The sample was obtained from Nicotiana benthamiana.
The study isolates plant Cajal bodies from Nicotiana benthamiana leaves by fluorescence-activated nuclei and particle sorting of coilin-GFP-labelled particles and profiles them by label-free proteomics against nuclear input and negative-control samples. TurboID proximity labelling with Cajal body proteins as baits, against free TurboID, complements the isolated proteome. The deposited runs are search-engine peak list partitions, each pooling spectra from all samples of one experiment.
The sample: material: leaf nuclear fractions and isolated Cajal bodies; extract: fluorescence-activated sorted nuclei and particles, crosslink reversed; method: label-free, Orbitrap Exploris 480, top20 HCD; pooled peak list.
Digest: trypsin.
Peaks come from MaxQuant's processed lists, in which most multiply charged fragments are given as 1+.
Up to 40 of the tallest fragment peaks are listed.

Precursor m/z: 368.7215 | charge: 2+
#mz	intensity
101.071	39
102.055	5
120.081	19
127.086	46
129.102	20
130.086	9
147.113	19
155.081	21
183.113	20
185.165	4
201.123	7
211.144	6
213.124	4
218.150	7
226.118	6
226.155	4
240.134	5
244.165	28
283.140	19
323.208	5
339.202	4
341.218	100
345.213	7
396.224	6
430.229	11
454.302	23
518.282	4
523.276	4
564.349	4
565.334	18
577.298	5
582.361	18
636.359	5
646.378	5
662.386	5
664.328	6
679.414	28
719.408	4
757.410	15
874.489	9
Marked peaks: y3 (341.22); a2 (127.09); imm. Q (101.07); y6 (679.41); y2 (244.17); y4 (454.30); b2 (155.08); y1-H2O (129.10); y1 (147.11); b3 (283.14); y5-NH3 (565.33); y5 (582.36); y1-NH3 (130.09); b4 (396.22); LP internal (211.14); PQ internal (226.12); y6-NH3 (662.39); y3-H2O (323.21); PQL internal (339.20); y2-H2O (226.16)
Putative peptide: GPQLPPK (probable, 95%)
PTMs: none
Elemental formula: C34H57N9O9
Calculated monoisotopic mass: 735.4279 Da
Precursor mass error: +0.7 ppm
Cleavages seen: 6 of 6
Order taken from the database: none